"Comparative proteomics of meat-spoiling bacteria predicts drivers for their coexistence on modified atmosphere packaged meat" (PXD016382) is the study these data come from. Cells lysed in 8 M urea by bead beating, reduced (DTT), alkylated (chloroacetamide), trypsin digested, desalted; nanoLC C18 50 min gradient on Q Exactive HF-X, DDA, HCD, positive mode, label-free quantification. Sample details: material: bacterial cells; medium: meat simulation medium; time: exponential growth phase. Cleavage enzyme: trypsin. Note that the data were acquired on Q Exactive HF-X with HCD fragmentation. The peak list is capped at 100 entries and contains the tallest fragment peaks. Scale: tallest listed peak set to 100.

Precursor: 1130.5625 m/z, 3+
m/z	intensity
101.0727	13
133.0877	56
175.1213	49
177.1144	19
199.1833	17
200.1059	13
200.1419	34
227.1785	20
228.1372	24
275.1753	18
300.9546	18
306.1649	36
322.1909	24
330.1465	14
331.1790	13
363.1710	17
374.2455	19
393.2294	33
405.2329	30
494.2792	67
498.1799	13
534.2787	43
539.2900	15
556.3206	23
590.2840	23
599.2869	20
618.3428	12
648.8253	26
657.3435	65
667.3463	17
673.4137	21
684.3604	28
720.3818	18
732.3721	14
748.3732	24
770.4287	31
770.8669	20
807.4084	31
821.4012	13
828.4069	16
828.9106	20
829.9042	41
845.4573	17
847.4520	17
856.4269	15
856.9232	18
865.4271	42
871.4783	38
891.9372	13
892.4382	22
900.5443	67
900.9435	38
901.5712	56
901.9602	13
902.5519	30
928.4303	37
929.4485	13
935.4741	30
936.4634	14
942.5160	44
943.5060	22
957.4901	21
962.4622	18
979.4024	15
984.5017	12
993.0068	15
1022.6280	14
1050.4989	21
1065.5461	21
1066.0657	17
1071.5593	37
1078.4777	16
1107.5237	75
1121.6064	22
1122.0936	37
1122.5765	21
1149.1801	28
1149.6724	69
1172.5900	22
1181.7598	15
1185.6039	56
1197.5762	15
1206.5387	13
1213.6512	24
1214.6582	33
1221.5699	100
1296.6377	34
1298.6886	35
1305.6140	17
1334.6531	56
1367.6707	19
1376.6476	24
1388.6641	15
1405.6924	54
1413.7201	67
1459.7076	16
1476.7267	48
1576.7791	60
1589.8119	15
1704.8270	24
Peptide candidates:
1. LLDHM[Oxidation]TSNPTAVAQYAAIAALNGDQSSVEVMR (90%)
Calculated mass: 3388.6391 Da
Precursor mass error: +7.8 ppm
Bond coverage: 22 of 31
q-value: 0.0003
Precursor neutral mass: 3388.666 Da
Residues the ladder does not order: D3-N8, P9-A11, S27-V28
Matched peaks: 175.1213 is y1, 306.1649 is y2, 405.2329 is y3, 534.2787 is y4, 720.3818 is y6, 807.4084 is y7, 935.4741 is y8, 1050.4989 is y9, 1107.5237 is y10, 1221.5699 is y11, 1334.6531 is y12, 1405.6924 is y13, 1476.7267 is y14, 1589.8119 is y15, 227.1785 is b2, 928.4303 is b8, 1197.5762 is b11, 599.2869 is b11++, 1296.6377 is b12, 648.8253 is b12++, 1367.6707 is b13, 748.3732 is b14++, 829.9042 is b15++, 865.4271 is b16++, 900.9435 is b17++, 957.4901 is b18++, 993.0068 is b19++, 1388.6641 is y13-NH3, 1459.7076 is y14-NH3, 590.2840 is b11-H2O++, 821.4012 is b15-NH3++, 856.4269 is b16-H2O++, 856.9232 is b16-NH3++, 891.9372 is b17-H2O++, 892.4382 is b17-NH3++, 984.5017 is b19-NH3++, 199.1833 is a2, 363.1710 is internal-AQY, 101.0727 is imm Q